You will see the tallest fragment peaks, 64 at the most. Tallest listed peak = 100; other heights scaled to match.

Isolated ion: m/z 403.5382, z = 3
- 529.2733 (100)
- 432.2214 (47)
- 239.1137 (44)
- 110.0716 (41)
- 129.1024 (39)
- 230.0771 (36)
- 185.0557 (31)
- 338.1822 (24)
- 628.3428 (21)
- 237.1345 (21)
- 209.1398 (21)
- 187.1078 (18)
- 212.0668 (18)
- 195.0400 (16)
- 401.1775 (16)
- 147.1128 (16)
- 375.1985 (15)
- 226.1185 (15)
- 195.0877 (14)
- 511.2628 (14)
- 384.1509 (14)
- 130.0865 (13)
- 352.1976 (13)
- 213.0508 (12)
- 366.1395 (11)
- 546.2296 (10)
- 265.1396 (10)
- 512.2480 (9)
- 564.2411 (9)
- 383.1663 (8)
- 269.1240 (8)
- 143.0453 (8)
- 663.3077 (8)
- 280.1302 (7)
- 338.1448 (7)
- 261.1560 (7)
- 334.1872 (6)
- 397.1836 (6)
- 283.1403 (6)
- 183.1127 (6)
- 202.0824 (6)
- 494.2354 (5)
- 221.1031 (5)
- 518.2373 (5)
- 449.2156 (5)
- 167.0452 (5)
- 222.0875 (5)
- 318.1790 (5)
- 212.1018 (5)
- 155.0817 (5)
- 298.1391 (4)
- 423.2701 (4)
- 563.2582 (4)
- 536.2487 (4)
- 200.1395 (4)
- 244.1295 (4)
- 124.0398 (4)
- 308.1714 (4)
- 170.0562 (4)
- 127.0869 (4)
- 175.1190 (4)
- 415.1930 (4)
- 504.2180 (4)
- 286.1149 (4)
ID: DNITHVPGGGNK
Match confidence: 0.99
Alternative assignments: nothing close
Modified residues: none; Calculated mass: 1207.5945 Da; Matched intensity: 70%; Measured neutral mass: 1207.593 Da
Labelled peaks: {"H immonium": 110.0716, "internal-PG-CO": 127.0869, "y1-H2O": 129.1024, "y1-NH3": 130.0865, "y1": 147.1128, "internal-PG": 155.0817, "a2": 202.0824, "internal-HV-CO": 209.1398, "b2-H2O": 212.0668, "internal-PGG": 212.1018, "b2-NH3": 213.0508, "internal-TH-H2O": 221.1031, "b2": 230.0771, "internal-HV": 237.1345, "internal-TH": 239.1137, "y2-NH3": 244.1295, "y2": 261.1560, "y6++": 265.1396, "internal-PGGG": 269.1240, "internal-GGGN": 286.1149, "y3": 318.1790, "internal-HVP": 334.1872, "internal-THV": 338.1822, "internal-ITH": 352.1976, "y4": 375.1985, "internal-PGGGN": 383.1663, "y5-NH3": 415.1930, "y5": 432.2214, "y6-NH3": 512.2480, "y6": 529.2733, "b5-H2O": 563.2582, "b5-NH3": 564.2411, "y7": 628.3428, "b6-NH3": 663.3077}

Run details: Origin (species): Homo sapiens. Fragmentation was done with HCD.